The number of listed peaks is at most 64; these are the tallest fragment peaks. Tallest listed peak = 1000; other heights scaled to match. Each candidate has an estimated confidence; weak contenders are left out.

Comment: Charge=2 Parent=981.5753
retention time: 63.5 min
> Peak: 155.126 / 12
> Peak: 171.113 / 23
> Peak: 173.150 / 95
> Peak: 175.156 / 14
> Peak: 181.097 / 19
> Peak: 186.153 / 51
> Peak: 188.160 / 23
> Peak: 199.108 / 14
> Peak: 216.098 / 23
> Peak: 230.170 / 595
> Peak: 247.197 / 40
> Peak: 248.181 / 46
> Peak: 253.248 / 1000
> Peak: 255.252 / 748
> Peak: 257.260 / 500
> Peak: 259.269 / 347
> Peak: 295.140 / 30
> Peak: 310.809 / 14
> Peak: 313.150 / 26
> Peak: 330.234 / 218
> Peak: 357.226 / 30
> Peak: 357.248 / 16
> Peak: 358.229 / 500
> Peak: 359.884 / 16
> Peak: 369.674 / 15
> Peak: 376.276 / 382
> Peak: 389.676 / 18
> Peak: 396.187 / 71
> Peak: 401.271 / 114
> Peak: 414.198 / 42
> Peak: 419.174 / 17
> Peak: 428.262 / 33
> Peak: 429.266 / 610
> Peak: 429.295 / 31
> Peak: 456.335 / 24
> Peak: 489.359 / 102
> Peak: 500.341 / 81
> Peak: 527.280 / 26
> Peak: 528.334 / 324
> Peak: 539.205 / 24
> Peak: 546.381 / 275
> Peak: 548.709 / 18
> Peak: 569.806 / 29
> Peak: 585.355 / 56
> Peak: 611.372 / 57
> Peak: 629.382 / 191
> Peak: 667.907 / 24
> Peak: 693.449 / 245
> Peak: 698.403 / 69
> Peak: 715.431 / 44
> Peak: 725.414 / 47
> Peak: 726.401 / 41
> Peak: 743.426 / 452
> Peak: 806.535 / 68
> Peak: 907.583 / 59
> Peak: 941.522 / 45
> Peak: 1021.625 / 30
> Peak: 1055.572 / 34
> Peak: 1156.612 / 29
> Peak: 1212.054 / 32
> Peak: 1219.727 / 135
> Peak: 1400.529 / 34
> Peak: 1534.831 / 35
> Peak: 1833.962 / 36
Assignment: [TMT6plex]-QAVTNPTNTLFGIK[TMT6plex]
Confidence: very high, 99%
Formula: C83[13C]8H150N20[15N]2O25 | Mass error: +0.5 ppm | Intensity explained: 58% | Bond coverage: 12 of 13 | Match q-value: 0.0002 | Protein: Heat shock 70 kDa protein, mitochondrial (KIW84_015644, A0A9D5H182) | Location: 110-123 | Species: Pisum sativum | Observed mass: 1961.136 Da
Fragment matches: 171.113 is AV internal, 181.097 is PT-18 internal, 199.108 is PT internal, 216.098 is TN internal, 230.170 is whole tag, 295.140 is TNP-18 internal, 313.150 is TNP internal, 330.234 is a1, 358.229 is b1, 376.276 is y1, 401.271 is a2, 414.198 is TNPT internal, 429.266 is b2, 489.359 is y2, 500.341 is a3, 527.280 is PTNTL internal, 528.334 is b3, 546.381 is y3, 611.372 is b4-18, 629.382 is b4, 693.449 is y4, 715.431 is a5, 725.414 is b5-18, 726.401 is b5-17, 743.426 is b5, 806.535 is y5, 907.583 is y6, 941.522 is b7, 1021.625 is y7, 1055.572 is b8, 1156.612 is b9, 1219.727 is y9

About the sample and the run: The sample was obtained from Lathyrus oleraceus subsp. oleraceus. Sample details: material: seed protein isolate. Peptides were generated by digestion with trypsin. Data were collected on Q Exactive.